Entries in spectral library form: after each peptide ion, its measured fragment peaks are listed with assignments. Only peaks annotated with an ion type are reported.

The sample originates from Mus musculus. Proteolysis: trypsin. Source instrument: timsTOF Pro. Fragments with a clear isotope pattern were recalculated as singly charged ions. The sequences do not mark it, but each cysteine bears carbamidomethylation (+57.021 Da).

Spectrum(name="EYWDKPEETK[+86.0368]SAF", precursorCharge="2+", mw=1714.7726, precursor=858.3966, peakList=[
    (237.13,15,"y2"),
    (265.12,27,"a2"),
    (275.10,24,"b2-H2O"),
    (324.15,72,"y3"),
    (356.14,16,"PEE internal"),
    (479.19,30,"b3"),
    (538.29,22,"y4"),
    (576.21,50,"b4-H2O"),
    (593.27,17,"YWDK internal"),
    (594.22,62,"b4"),
    (621.33,20,"y5-H2O"),
    (639.32,30,"y5"),
    (704.30,30,"b5-H2O"),
    (819.37,17,"b6"),
    (930.40,23,"b7-H2O"),
    (948.41,22,"b7"),
    (1077.45,96,"b8"),
    (1122.58,18,"y9"),
    (1161.49,26,"b9-NH3"),
    (1178.51,63,"b9"),
    (1237.60,18,"y10"),
    (1364.63,44,"a10"),
    (1374.63,155,"b10-H2O"),
    (1392.64,197,"b10"),
    (1405.66,35,"y11-H2O"),
    (1423.68,71,"y11"),
    (1462.66,239,"b11-NH3"),
    (1479.67,119,"b11"),
    (1532.69,297,"b12-H2O"),
    (1550.70,90,"b12"),
    (1715.78,1000,"prec")
])
Certainty: 90%

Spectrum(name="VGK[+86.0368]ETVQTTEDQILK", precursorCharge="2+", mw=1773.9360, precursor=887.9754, peakList=[
    (371.23,26,"b3"),
    (456.24,11,"b8-H2O++"),
    (500.27,25,"b4"),
    (583.31,19,"b5-H2O"),
    (601.33,18,"b5"),
    (682.38,28,"b6-H2O"),
    (700.38,50,"b6"),
    (828.44,47,"b7"),
    (846.47,17,"y7"),
    (947.51,23,"y8"),
    (1057.56,16,"y9-H2O"),
    (1075.57,45,"y9"),
    (1174.63,16,"y10"),
    (1275.67,13,"y11"),
    (1515.75,15,"b13"),
    (1618.86,26,"y13"),
    (1774.94,1000,"prec")
])
Certainty: 90%